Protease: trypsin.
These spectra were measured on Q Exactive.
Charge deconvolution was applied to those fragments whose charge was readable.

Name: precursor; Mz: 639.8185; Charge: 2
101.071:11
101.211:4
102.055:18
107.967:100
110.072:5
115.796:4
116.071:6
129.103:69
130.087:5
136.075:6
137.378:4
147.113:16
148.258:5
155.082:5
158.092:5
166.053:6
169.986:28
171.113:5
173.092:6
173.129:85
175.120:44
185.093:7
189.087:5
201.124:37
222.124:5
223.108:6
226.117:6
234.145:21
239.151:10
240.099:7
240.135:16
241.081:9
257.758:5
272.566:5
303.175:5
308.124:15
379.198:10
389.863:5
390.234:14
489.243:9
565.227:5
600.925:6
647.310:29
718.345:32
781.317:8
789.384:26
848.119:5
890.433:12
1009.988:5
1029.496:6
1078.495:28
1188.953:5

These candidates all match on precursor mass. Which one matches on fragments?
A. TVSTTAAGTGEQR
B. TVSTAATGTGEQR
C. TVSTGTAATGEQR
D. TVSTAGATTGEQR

(A)
b and y ions matched to peaks: 9 for A, 7 for B, 6 for C and 6 for D.

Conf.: firm
Ions assigned: 173.13 is a2, 175.12 is y1, 201.12 is b2, 718.35 is y7, 647.31 is y6, 1078.50 is y11, 789.38 is y8, 102.06 is imm. E, 890.43 is y9, 101.07 is imm. Q, 489.24 is y4, 303.18 is y2, 158.09 is y1-NH3